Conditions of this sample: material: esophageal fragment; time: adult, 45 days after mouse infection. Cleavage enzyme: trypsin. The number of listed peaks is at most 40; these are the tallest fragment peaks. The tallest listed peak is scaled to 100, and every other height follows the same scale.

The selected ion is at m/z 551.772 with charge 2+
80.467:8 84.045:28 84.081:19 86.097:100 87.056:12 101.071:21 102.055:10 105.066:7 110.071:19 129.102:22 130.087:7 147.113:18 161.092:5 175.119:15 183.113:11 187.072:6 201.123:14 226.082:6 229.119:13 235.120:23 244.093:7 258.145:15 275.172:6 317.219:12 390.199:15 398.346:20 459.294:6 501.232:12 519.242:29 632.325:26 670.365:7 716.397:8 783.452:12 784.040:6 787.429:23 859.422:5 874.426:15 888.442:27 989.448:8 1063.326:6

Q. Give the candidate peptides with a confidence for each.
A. LDNQIENEK 99%

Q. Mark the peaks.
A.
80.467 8 n/a
84.045 28 immonium E-H2O
84.081 19 immonium K-NH3
86.097 100 immonium L/I
87.056 12 immonium N
101.071 21 immonium Q
102.055 10 immonium E
105.066 7 n/a
110.071 19 n/a
129.102 22 y1-H2O
130.087 7 y1-NH3
147.113 18 y1
161.092 5 n/a
175.119 15 n/a
183.113 11 n/a
187.072 6 n/a
201.123 14 a2
226.082 6 internal EN-H2O
229.119 13 b2
235.120 23 n/a
244.093 7 internal EN
258.145 15 y2-H2O
275.172 6 n/a
317.219 12 n/a
390.199 15 y3
398.346 20 n/a
459.294 6 n/a
501.232 12 y4-H2O
519.242 29 y4
632.325 26 y5
670.365 7 n/a
716.397 8 n/a
783.452 12 n/a
784.040 6 n/a
787.429 23 n/a
859.422 5 n/a
874.426 15 y7
888.442 27 n/a
989.448 8 y8
1063.326 6 n/a

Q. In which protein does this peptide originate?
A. Snf7-related (G4VK08), residues 38 to 46.

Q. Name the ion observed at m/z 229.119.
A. Peak m/z 229.119 -> b2: the first 2 residues (LD), charge 1+.

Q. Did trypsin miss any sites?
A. Missed cleavages: none.

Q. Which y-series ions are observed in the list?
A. y1, y3, y4, y5, y7 and y8.